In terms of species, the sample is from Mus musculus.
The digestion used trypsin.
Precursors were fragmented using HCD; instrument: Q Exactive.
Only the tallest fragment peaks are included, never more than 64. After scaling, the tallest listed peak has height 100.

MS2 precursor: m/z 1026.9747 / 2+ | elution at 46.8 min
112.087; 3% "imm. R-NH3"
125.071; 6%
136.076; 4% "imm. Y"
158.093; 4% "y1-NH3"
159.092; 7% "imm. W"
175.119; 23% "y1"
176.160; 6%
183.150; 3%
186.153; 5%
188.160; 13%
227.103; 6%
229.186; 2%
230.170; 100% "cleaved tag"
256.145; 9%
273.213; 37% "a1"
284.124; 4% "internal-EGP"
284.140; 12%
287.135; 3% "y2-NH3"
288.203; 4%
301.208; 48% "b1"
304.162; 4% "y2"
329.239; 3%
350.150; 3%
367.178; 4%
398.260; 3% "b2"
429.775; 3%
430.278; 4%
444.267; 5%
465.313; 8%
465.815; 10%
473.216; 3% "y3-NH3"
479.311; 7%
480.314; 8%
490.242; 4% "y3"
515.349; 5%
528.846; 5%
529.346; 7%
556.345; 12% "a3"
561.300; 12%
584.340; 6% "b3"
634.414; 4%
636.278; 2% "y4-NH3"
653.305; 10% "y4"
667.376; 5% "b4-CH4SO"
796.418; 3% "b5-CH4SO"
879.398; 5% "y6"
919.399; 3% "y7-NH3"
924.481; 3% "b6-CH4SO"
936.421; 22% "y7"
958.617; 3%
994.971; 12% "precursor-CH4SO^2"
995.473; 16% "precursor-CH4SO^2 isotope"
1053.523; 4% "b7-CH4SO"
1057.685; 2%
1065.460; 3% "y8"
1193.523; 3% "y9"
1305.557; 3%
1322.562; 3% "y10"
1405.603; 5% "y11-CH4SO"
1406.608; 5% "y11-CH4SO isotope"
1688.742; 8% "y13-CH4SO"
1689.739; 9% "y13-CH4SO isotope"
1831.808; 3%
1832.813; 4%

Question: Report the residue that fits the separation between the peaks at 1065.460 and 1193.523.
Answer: Gap: 128.063 | Match: glutamine (Q) | Residue mass: 128.059

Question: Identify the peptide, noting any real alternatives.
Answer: [TMT6plex]-APWM[Oxidation]EQEGPEYWER
Confidence: very strong
Not ruled out: n/a

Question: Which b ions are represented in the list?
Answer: b1, b2 and b3.

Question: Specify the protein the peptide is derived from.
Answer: H-2 class I histocompatibility antigen, Q10 alpha chain (H2-Q10, P01898), residues 73 to 86 (other genes whose proteins hold it: 17).

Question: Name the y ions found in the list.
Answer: y1, y2, y3, y4, y6, y7, y8, y9 and y10.